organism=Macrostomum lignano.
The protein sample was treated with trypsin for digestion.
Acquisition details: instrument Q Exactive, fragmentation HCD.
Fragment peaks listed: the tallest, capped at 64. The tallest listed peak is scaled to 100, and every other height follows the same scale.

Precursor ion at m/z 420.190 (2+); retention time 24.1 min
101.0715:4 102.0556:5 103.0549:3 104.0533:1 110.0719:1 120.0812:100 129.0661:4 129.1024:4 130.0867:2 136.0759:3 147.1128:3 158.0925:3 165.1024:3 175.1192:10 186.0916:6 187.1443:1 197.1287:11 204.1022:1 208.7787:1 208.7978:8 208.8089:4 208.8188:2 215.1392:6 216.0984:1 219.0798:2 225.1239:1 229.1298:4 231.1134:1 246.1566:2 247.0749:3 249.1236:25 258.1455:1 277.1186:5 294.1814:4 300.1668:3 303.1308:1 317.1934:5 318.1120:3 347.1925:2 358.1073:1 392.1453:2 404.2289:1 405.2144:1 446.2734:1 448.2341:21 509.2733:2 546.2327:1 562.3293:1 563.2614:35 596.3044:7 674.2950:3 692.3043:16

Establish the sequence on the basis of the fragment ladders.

The precursor at m/z 420.190 with charge 2+ has a neutral mass of 838.365 Da.

y-ion ladder, read starting at the C-terminus, from H2O plus a proton (19.018):
y1 175.1192: +156.1014 = R
y2 246.1566: +71.0374 = A
y3 317.1934: +71.0368 = A
y4 448.2341: +131.0407 = M
y5 563.2614: +115.0273 = D
y6 692.3043: +129.0429 = E
MH+ minus the last y ion: 147.07 = F

b ions read from the N-terminal end; the starting point is a proton (1.007):
b2 277.1186: +276.1113 = perhaps E + F (order unknown)
b3 392.1453: +115.0267 = D

Result: FEDMAAR, 838.364 Da (calculated).

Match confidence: 0.99
Identified fragments:
102.06,immonium E
104.05,immonium M
120.08,immonium F
158.09,y1-NH3
175.12,y1
219.08,internal DM-CO
229.13,y2-NH3
246.16,y2
247.07,internal DM
249.12,a2
277.12,b2
300.17,y3-NH3
317.19,y3
318.11,internal DMA
392.15,b3
448.23,y4
546.23,y5-NH3
563.26,y5
674.30,y6-H2O
692.30,y6